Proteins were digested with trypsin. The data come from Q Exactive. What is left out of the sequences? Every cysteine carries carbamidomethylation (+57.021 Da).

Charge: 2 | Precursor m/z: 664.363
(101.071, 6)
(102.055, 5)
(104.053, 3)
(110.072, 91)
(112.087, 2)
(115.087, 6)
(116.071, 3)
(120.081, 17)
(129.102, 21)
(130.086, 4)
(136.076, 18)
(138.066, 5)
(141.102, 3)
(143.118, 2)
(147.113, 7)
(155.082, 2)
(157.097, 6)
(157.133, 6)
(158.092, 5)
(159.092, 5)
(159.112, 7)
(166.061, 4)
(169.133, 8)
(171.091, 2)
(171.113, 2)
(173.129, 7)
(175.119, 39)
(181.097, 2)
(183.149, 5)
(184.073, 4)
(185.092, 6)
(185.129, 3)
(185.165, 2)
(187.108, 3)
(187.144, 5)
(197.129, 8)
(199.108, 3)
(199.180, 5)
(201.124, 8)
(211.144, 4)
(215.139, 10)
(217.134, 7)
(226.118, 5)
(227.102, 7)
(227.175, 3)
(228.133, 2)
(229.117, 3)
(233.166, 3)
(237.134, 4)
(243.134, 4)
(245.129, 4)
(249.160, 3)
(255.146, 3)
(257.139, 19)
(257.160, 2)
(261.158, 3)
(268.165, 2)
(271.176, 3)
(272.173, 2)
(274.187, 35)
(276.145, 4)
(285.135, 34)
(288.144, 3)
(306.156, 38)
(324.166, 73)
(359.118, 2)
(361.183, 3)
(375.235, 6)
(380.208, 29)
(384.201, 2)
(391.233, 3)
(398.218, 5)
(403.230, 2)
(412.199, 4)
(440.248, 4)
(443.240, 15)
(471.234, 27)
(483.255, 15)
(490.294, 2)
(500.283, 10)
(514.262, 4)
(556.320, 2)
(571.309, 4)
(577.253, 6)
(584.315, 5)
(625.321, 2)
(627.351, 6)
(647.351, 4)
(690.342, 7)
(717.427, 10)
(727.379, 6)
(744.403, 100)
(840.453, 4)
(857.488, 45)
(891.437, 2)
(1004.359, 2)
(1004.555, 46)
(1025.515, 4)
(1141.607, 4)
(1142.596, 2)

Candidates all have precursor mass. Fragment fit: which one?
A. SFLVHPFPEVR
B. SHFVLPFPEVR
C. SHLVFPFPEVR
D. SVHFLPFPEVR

Candidate D, SVHFLPFPEVR. Matched b and y ions per candidate: 7 for A, 9 for B, 7 for C and 14 for D.

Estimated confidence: 0.99
Fragment assignments:
m/z 102.055: immonium E
m/z 110.072: immonium H
m/z 112.087: immonium R-NH3
m/z 120.081: immonium F
m/z 158.092: y1-NH3
m/z 159.112: a2
m/z 175.119: y1
m/z 183.149: int LP-CO
m/z 187.108: b2
m/z 199.108: int PE-CO
m/z 201.124: int EV-CO
m/z 211.144: int LP
m/z 217.134: int PF-CO
m/z 227.102: int PE
m/z 229.117: int EV
m/z 233.166: int FL-CO
m/z 237.134: int VH
m/z 245.129: int PF
m/z 257.139: int HF-CO
m/z 257.160: y2-NH3
m/z 261.158: int FL
m/z 274.187: y2
m/z 285.135: int HF
m/z 306.156: b3-H2O
m/z 324.166: b3
m/z 384.201: int VHF
m/z 398.218: int HFL
m/z 403.230: y3
m/z 443.240: a4
m/z 471.234: b4
m/z 483.255: y4-NH3
m/z 500.283: y4
m/z 556.320: a5
m/z 571.309: y9 2+
m/z 584.315: b5
m/z 647.351: y5
m/z 727.379: y6-NH3
m/z 744.403: y6
m/z 840.453: y7-NH3
m/z 857.488: y7
m/z 1004.555: y8
m/z 1141.607: y9